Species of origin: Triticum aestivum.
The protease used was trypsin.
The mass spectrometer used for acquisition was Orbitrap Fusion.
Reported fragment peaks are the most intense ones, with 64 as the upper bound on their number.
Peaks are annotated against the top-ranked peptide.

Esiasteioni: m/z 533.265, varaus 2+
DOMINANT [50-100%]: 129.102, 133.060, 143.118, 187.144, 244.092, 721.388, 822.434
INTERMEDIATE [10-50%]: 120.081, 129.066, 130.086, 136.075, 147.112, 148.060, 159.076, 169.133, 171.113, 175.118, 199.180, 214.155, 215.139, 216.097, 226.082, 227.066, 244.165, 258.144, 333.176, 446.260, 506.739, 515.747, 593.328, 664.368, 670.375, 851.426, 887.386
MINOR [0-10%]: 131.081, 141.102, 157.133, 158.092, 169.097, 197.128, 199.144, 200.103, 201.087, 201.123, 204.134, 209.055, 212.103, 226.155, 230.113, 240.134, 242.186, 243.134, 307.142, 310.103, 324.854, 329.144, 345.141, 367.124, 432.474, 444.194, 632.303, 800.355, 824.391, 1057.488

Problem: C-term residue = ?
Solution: Lysine (K)

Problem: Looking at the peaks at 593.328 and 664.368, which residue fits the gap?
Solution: gap=71.040; residue=alanine (A); residue mass=71.037

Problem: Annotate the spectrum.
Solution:
| m/z | ion |
|---|---|
| 147.112 | y(1) +K |
| 333.176 | y(3) +GE |
| 446.260 | y(4) +L |
| 593.328 | y(5) +F |
| 664.368 | y(6) +A |
| 721.388 | y(7) +G |
| 822.434 | y(8) +T |
| 244.092 | b(2) +DQ |
| 345.141 | b(3) +T |
| 129.102 | y(1)-H2O |
| 130.086 | y(1)-NH3 |
| 258.144 | y(2)-H2O |
| 226.082 | b(2)-H2O |
| 227.066 | b(2)-NH3 |
| 216.097 | a(2) |
| 129.066 | int GA |
| 131.081 | int TG-CO |
| 143.118 | int LG-CO |
| 159.076 | int TG |
| 171.113 | int LG |
| 212.103 | int QT-H2O |
| 230.113 | int QT |
| 120.081 | immonium F |

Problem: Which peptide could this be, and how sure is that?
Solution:
- DQTGAFLGEK: 99%

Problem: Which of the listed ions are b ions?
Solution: b2 and b3.

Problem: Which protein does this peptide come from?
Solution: Group 3 late embryogenesis abundant protein (E9NVM6), residues 32 to 41; the same sequence is also encoded elsewhere (other genes: 4).

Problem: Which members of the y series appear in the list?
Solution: y1, y3, y4, y5, y6, y7 and y8.